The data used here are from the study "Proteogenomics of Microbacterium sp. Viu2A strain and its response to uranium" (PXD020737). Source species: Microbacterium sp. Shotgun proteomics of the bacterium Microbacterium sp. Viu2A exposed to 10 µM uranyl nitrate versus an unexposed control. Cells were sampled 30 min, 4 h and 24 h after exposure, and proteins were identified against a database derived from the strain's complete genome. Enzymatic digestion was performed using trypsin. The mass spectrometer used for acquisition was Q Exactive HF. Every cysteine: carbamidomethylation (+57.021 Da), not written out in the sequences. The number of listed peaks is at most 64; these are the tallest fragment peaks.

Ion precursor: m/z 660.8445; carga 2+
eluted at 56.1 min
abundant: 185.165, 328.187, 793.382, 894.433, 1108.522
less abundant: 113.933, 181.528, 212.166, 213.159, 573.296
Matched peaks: 573.296 -> y(5)+ | 793.382 -> y(7)+ +GY | 894.433 -> y(8)+ +T | 1108.522 -> y(10)+ +DV | 213.159 -> b(2)+ +VI | 328.187 -> b(3)+ +D | 185.165 -> a(2)+
ID: VIDVTGYPETAR (strong, 90%)
Mods: none; Chemical formula: C58H93N15O20; Calculated mass: 1319.6721 Da; Error: +1.8 ppm; Intensity explained: 85%; Backbone bonds with an ion: 5 of 11; Order taken from the database: V1-I2, G6-Y7, P8-R12